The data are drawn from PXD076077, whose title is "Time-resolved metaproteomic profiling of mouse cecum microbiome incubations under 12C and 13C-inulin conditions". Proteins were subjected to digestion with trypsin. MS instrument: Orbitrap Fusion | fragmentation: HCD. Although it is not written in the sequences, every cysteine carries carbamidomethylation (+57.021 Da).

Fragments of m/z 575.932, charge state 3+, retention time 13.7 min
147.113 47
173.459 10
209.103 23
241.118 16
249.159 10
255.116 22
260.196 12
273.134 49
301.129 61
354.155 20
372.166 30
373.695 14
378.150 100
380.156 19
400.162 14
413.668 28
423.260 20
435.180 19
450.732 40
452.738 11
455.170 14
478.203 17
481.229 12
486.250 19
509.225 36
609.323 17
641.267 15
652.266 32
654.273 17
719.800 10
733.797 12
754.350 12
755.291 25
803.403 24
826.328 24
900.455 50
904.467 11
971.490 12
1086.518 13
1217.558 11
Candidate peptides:
1) HYAHMDAPGHADYIK (99%)
PTMs: none; Molecular formula: C77H108N22O22S; Theoretical neutral mass: 1724.7729 Da; Observed mass: 1724.774 Da
Peak assignments: 378.15 [b(6)(2+)]; 301.13 [b(2)]; 900.46 [y(8)]; 273.13 [a(2)]; 147.11 [y(1)]; 450.73 [y(8)(2+)]; 509.23 [b(4)]; 652.27 [b(12)(2+)]; 372.17 [b(3)]; 413.67 [b(7)(2+)]; 755.29 [b(6)]; 803.40 [y(7)]; 826.33 [b(7)]; 209.10 [int. AH]; 255.12 [b(4)(2+)]; 423.26 [y(3)]; 354.16 [b(3)-H2O]; 486.25 [y(9)(2+)]; 609.32 [y(5)]; 478.20 [int. PGHAD]; 641.27 [int. PGHADY]; 455.17 [int. AHMD]; 373.70 [y(6)(2+)]; 1086.52 [y(10)]; 260.20 [y(2)]; 971.49 [y(9)]; 733.80 [b(13)(2+)]; 481.23 [a(4)]; 1217.56 [y(11)]